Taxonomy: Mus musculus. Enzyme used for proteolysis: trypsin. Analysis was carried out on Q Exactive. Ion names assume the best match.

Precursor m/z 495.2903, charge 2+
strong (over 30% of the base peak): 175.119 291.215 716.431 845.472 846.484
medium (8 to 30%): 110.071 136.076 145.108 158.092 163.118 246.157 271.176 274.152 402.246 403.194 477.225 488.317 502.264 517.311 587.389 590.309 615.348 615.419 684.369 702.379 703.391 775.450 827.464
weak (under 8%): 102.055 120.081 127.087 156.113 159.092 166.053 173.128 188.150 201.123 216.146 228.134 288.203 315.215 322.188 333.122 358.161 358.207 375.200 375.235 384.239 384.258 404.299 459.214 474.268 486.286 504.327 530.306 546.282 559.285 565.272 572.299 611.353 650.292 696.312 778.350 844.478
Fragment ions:
175.119 y1
288.203 y2
375.235 y3
488.317 y4
587.389 y5
716.431 y6
274.152 b1
403.194 b2
502.264 b3
615.348 b4
702.379 b5
158.092 y1-NH3
271.176 y2-NH3
358.207 y3-NH3
684.369 b5-H2O
246.157 a1
375.200 a2
474.268 a3
486.286 precursor-H2O++
102.055 imm. E
145.108 tag ion
Hits:
#1 (itraq4)-EEVLSLR	0.99
Modified residues: an iTRAQ 4-plex tag on the N-terminus
Chemical formula: C40[13C]3H76N11[15N]O14
Calculated mass: 988.5675 Da
Precursor mass error: -1.5 ppm
Bonds covered: 6 of 6
Protein match: Conserved oligomeric Golgi complex subunit 2 (Cog2, Q921L5)
Location: 97-103
Measured neutral mass: 988.566 Da
Order not fixed by the main ion series: none